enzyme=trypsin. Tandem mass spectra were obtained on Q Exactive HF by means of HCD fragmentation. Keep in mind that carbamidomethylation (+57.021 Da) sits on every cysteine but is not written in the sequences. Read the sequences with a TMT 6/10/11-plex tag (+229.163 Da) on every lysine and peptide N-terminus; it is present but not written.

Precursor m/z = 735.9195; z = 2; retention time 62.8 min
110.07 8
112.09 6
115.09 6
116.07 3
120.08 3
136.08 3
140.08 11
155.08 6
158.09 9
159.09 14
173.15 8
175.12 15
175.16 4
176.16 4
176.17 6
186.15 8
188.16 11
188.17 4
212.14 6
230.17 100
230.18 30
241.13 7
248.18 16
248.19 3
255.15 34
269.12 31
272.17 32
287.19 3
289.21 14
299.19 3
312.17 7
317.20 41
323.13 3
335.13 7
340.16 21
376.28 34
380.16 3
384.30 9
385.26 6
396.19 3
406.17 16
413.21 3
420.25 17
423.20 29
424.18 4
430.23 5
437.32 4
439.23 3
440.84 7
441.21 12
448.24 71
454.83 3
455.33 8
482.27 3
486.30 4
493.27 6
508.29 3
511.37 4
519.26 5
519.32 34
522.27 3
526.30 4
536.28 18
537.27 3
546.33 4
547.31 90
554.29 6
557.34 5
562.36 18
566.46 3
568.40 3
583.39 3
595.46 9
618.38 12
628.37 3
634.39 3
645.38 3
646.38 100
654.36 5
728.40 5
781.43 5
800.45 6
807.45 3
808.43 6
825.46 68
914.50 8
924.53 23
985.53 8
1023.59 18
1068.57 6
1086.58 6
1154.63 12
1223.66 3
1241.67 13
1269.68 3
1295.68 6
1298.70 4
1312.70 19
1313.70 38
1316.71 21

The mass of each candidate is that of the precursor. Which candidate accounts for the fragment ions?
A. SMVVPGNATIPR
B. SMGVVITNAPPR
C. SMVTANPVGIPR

Option A. Matched b and y ions per candidate: 18 for A, 6 for B and 10 for C.

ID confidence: secure
Marked peaks: {"175.12": "y1", "272.17": "y2", "385.26": "y3", "486.30": "y4", "557.34": "y5", "728.40": "y7", "825.46": "y8", "924.53": "y9", "1023.59": "y10", "1154.63": "y11", "317.20": "b1", "448.24": "b2", "547.31": "b3", "646.38": "b4", "800.45": "b6", "914.50": "b7", "985.53": "b8", "1086.58": "b9", "158.09": "y1-NH3", "255.15": "y2-NH3", "654.36": "y6-NH3", "807.45": "y8-H2O", "808.43": "y8-NH3", "430.23": "b2-H2O", "628.37": "b4-H2O", "1068.57": "b9-H2O", "289.21": "a1", "420.25": "a2", "519.32": "a3", "618.38": "a4", "155.08": "int(PG)", "269.12": "int(PGN)", "340.16": "int(PGNA)", "441.21": "int(PGNAT)", "554.29": "int(PGNATI)", "112.09": "imm(R-NH3)", "230.17": "tag ion"}